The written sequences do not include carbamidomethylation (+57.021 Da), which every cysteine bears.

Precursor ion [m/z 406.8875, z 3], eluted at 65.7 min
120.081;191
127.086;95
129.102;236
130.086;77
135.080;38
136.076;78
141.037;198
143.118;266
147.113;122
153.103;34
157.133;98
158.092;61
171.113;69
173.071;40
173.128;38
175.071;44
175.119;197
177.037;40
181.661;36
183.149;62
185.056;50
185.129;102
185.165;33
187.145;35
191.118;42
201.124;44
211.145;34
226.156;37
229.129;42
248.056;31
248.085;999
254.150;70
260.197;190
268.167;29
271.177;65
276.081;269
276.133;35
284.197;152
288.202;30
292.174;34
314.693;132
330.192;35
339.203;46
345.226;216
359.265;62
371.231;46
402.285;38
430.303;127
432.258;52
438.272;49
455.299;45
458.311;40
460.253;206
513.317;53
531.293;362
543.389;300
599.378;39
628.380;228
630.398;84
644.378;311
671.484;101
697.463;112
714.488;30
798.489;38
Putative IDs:
1. DSAFGIPEVKR	near certain, 98%
Share of listed intensity explained: 15%
Protein: Enoyl-CoA hydratase EchA19 (echA1, P96404)
Position in protein: 129-139
Species: Mycobacterium tuberculosis
Residues the ladder does not order: D1-F4, P7-E8, V9-K10
Explained peaks: 120.081 is imm(F) | 158.092 is y1-17 | 175.071 is a2 | 175.119 is y1 | 185.056 is b2-18 | 314.693 is y5^2 | 371.231 is y6^2 | 402.285 is y3 | 513.317 is y4-18 | 628.380 is y5 | 798.489 is y7
Apparently also in the isolation window: GLLADVAR, 2+, precursor 407.74. Ions: 171.113 is b2 | 284.197 is b3 | 345.226 is y3 | 460.253 is y4 | 531.293 is y5 | 644.378 is y6

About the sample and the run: The sample comes from Mycobacterium tuberculosis H37Rv. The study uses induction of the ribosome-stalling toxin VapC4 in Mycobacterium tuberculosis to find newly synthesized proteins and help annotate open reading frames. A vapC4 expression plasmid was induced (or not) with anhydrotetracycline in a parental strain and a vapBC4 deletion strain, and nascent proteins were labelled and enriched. The peptides result from digestion with trypsin. Tandem mass spectra were obtained on Orbitrap Eclipse.